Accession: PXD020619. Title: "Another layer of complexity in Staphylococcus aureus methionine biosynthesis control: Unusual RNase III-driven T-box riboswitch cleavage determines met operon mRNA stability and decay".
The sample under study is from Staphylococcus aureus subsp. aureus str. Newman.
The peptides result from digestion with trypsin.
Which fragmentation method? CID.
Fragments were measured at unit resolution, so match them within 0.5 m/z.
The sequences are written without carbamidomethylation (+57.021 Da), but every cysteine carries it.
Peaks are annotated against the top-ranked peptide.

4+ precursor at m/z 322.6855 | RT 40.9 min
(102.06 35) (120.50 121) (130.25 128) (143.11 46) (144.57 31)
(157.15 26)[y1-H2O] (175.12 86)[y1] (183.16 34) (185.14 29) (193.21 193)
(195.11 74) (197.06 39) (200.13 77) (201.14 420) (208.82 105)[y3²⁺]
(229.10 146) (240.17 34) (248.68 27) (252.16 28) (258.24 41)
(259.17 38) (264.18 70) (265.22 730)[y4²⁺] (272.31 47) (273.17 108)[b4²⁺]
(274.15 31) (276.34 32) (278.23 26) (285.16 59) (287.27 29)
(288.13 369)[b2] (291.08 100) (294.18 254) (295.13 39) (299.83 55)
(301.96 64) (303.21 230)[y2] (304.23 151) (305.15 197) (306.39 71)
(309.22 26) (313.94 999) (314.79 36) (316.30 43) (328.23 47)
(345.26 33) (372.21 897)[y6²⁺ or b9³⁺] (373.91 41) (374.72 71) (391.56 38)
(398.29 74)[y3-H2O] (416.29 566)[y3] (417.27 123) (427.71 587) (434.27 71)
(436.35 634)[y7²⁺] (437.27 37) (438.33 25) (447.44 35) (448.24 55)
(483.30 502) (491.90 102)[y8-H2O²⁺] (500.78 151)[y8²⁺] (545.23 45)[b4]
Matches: {"RMEQVDLIKR": "99%"}
Modified residues: none
Formula: C54H98N18O16S
Calculated monoisotopic mass: 1286.7129 Da
Explained intensity: 43%
Observed mass: 1286.713 Da
Order not fixed by the main ion series: R1-M2, V5-D6